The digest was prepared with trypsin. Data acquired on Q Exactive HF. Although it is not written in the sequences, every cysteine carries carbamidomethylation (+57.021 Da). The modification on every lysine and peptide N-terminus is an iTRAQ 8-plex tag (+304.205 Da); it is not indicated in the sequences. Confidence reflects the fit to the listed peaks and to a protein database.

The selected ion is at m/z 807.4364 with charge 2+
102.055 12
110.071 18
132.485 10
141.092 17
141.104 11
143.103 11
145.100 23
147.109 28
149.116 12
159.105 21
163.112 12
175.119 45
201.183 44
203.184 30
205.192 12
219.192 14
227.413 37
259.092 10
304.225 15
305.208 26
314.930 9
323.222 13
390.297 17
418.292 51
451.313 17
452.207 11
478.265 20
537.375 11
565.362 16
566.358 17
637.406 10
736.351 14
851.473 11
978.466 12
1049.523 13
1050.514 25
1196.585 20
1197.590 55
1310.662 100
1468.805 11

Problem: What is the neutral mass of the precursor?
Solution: By the relation M = (m/z − 1.00728) × 2, M is 1612.858 Da.

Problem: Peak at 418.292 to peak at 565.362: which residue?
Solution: Gap: 147.070 | Match: phenylalanine (F) | Residue mass: 147.068

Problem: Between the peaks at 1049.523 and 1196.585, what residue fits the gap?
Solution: The gap is 147.062, which matches phenylalanine (F), residue mass 147.068.

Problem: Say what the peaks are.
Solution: [(175.119, "y1"), (478.265, "y4"), (736.351, "y6"), (978.466, "y8"), (1049.523, "y9"), (1196.585, "y10"), (418.292, "b1"), (565.362, "b2"), (390.297, "a1"), (537.375, "a2"), (102.055, "immonium E")]

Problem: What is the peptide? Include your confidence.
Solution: LFAIEEETTTR
Conf.: 0.99

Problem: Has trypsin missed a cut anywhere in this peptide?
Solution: Missed cleavages: none.

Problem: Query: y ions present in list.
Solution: y1, y4, y6, y8, y9 and y10.

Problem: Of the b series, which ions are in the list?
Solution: b1 and b2.

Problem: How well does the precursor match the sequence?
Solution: The m/z calculates to 807.4380, so the error is -2.0 ppm.